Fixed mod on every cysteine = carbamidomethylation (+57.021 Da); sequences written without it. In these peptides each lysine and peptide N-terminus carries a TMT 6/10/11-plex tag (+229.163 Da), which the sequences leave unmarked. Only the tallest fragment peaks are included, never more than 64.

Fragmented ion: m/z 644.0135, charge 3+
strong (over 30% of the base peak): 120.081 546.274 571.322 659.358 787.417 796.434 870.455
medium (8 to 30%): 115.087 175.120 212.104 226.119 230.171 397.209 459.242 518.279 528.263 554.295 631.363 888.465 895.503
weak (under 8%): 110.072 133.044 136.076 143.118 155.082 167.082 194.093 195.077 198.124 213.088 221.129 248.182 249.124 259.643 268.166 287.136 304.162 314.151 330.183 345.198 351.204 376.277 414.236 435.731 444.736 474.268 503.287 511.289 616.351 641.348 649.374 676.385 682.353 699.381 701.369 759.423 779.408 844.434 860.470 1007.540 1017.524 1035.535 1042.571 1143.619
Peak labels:
796.434 → y7+
546.274 → b3+
120.081 → imm F
659.358 → b4+
571.322 → y5+
870.455 → b6-H2O+
787.417 → b5+
888.465 → b6+
554.295 → y5-NH3+
631.363 → a4+
226.119 → PQ internal
175.120 → y1+
528.263 → b3-H2O+
230.171 → whole tag
518.279 → a3+
459.242 → b2+
895.503 → y8+
397.209 → PGLE internal
268.166 → PGL internal
155.082 → PG internal
345.198 → b1+
221.129 → TF-CO internal
1035.535 → b7+
759.423 → a5+
198.124 → PQ-CO internal
860.470 → a6+
1007.540 → a7+
1042.571 → y9+
641.348 → b4-H2O+
1017.524 → b7-H2O+
1143.619 → y10+
474.268 → y4+
682.353 → y6-NH3+
779.408 → y7-NH3+
699.381 → y6+
249.124 → TF internal
287.136 → y2-NH3+
304.162 → y2+
Peptide: N[Deamidated]NSLQTFVPQPGLER - fairly high
Monoisotopic mass: 1929.0159 Da
Explained intensity: 84%
Observed mass: 1929.019 Da
Stretches of unproven order: G12-L13

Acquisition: organism=Mus musculus. The sample: strain: C57BL/6J; material: pancreatic islets.